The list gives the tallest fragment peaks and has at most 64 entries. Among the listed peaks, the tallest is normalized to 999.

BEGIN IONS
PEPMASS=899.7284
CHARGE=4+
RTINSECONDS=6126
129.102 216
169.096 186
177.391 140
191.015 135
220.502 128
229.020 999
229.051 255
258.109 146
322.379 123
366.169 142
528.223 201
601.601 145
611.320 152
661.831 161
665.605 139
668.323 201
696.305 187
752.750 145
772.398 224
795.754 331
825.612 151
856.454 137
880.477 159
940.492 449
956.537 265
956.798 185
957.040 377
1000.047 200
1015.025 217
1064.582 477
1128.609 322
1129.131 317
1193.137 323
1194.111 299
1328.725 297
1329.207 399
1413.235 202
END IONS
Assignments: {"772.398": "y7", "940.492": "y9", "956.537": "b17^2", "1000.047": "b18^2", "1064.582": "b19^2", "1128.609": "b20^2", "752.750": "b20^3", "1193.137": "b21^2", "795.754": "b21^3", "1328.725": "b24^2", "528.223": "int PAAC(cam)Q", "957.040": "b17^2+i"}
Top hit: KSRAELVGQLQRLGFDISEQEVTAPAPAAC(cam)QIL (confidence 0.60)
Neutral mass: 3594.884 Da

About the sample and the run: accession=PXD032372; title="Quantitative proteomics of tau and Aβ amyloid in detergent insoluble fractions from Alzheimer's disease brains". Taxon: Homo sapiens. Sample details: material: frontal cortex; clinical group: Alzheimer's disease. Cleaved with Lys-N. Recorded with HCD fragmentation (instrument: Orbitrap Eclipse).